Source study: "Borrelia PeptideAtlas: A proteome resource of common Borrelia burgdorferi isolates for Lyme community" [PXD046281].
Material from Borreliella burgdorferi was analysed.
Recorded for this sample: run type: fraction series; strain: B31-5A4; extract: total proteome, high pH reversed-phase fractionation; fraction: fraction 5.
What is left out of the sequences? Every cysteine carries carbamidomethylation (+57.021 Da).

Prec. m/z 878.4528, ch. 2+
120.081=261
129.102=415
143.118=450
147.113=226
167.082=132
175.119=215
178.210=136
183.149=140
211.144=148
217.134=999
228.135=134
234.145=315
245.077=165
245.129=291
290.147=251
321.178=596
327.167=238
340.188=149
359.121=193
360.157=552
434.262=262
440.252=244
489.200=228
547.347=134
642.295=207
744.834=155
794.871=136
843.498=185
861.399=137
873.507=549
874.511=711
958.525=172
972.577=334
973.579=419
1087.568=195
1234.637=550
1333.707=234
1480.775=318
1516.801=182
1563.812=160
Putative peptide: KM[Oxidation]FVFEDIVLLDDR
Confidence: 0.99
PTMs: oxidation on M2
Formula: C80H126N18O24S
Share of listed intensity explained: 22%
Bonds covered: 8 of 13
Order taken from the database: K1-M2, I8-D12
Interpreted peaks:
y(1): 175.119
y(2): 290.147
y(7): 843.498
y(8): 958.525
y(9): 1087.568
y(10): 1234.637
y(11): 1333.707
y(12): 1480.775
y(13)-CH4SO: 1563.812
Imm-F: 120.081